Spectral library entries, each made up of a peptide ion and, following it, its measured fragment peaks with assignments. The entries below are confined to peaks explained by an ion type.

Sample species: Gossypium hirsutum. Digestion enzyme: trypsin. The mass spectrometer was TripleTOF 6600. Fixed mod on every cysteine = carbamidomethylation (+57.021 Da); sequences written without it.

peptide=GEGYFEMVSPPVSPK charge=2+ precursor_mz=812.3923
m/z: 711.40, y: 100, id: y7
m/z: 1623.78, y: 91, id: p
m/z: 1070.56, y: 84, id: y10
m/z: 941.51, y: 79, id: y9
m/z: 1217.62, y: 77, id: y11
m/z: 624.37, y: 65, id: y6
m/z: 810.48, y: 58, id: y8
m/z: 1000.41, y: 29, id: b9
m/z: 913.37, y: 26, id: b8
m/z: 814.31, y: 19, id: b7
m/z: 331.20, y: 16, id: y3
m/z: 244.17, y: 13, id: y2
m/z: 1293.58, y: 13, id: b12
m/z: 526.23, y: 12, id: a5
m/z: 407.16, y: 12, id: b4
m/z: 1380.64, y: 10, id: b13
m/z: 554.22, y: 10, id: b5
m/z: 244.09, y: 8, id: b3
m/z: 1437.72, y: 8, id: y13
m/z: 683.28, y: 8, id: b6
m/z: 136.07, y: 8, id: Imm-Y
m/z: 527.33, y: 6, id: y5
m/z: 655.27, y: 5, id: a6
m/z: 796.31, y: 5, id: b7-H2O
m/z: 982.41, y: 5, id: b9-H2O
m/z: 536.21, y: 5, id: b5-H2O
m/z: 277.12, y: 5, id: internal-FE
m/z: 1052.53, y: 4, id: y10-H2O
m/z: 187.07, y: 4, id: b2
m/z: 497.20, y: 4, id: internal-EGYF
m/z: 120.08, y: 3, id: Imm-F
m/z: 606.35, y: 2, id: y6-H2O
m/z: 159.08, y: 2, id: a2
m/z: 1362.59, y: 1, id: b13-H2O
Confidence in the match: confident

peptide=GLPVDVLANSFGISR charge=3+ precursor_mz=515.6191
m/z: 1356.71, y: 100, id: y13-H2O
m/z: 432.26, y: 99, id: y4
m/z: 1374.74, y: 94, id: y13
m/z: 579.33, y: 45, id: y5
m/z: 143.12, y: 36, id: a2
m/z: 666.36, y: 29, id: y6
m/z: 780.40, y: 27, id: y7
m/z: 120.08, y: 20, id: Imm-F
m/z: 171.11, y: 19, id: b2
m/z: 524.31, y: 19, id: internal-PVDVL
m/z: 595.35, y: 15, id: internal-PVDVLA
m/z: 411.23, y: 15, id: internal-PVDV
m/z: 851.44, y: 14, id: y8
m/z: 581.33, y: 13, id: b6
m/z: 312.16, y: 12, id: internal-PVD
m/z: 523.30, y: 11, id: y10-H2O(2+)
m/z: 765.46, y: 9, id: b8
m/z: 375.23, y: 8, id: y3
m/z: 169.13, y: 7, id: internal-PV-CO
m/z: 762.38, y: 7, id: y7-H2O
m/z: 694.42, y: 6, id: b7
m/z: 964.52, y: 6, id: y9
m/z: 1178.61, y: 5, id: y11
m/z: 482.77, y: 5, id: y9(2+)
m/z: 197.13, y: 5, id: internal-PV
m/z: 186.09, y: 4, id: internal-AN
m/z: 679.36, y: 3, id: y13-NH3(2+)
m/z: 1544.84, y: 3, id: p
m/z: 207.11, y: 3, id: internal-SF-CO
m/z: 648.35, y: 3, id: y6-H2O
m/z: 966.52, y: 3, id: b10
m/z: 482.26, y: 2, id: b5
m/z: 268.17, y: 2, id: b3
m/z: 175.12, y: 2, id: y1
m/z: 367.23, y: 2, id: b4
m/z: 202.08, y: 2, id: internal-NS
m/z: 215.10, y: 2, id: internal-VD
m/z: 235.11, y: 2, id: internal-SF
m/z: 1277.68, y: 2, id: y12
m/z: 328.19, y: 1, id: internal-DVL
Confidence in the match: confident